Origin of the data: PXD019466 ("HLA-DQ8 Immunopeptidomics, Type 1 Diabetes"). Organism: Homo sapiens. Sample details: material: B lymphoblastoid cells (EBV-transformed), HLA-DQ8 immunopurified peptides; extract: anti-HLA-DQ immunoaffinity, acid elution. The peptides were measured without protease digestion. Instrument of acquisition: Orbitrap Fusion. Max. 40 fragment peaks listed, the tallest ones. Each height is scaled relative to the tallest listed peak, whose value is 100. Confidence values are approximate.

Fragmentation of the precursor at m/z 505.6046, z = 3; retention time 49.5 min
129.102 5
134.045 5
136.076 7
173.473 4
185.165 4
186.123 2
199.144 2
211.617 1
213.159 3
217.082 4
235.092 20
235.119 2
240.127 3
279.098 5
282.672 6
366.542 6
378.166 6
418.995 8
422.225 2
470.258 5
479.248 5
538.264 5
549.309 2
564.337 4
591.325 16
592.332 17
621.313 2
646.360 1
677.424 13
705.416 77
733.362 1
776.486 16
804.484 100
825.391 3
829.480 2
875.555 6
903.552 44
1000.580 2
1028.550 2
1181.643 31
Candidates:
#1 RGAHGIIVVYDVTD (very strong, 99%)
Mods: none
Formula: C67H107N19O21
Calculated mass: 1513.7889 Da
Explained intensity: 87%
Measured neutral mass: 1513.792 Da
Stretches of unproven order: R1-H4, Y10-D11
Identified fragments: 134.045 y_1 | 136.076 imm Y | 185.165 int IV-CO | 199.144 int VV | 211.617 b_4++ | 213.159 int IV | 217.082 y_2-H2O | 235.092 y_2 | 240.127 b_5++ | 279.098 int YD | 378.166 int VYD | 422.225 b_4 | 479.248 b_5 | 564.337 a_6 | 591.325 b_11++ | 592.332 b_6 | 677.424 a_7 | 705.416 b_7 | 776.486 a_8 | 804.484 b_8 | 875.555 a_9 | 903.552 b_9 | 1181.643 b_11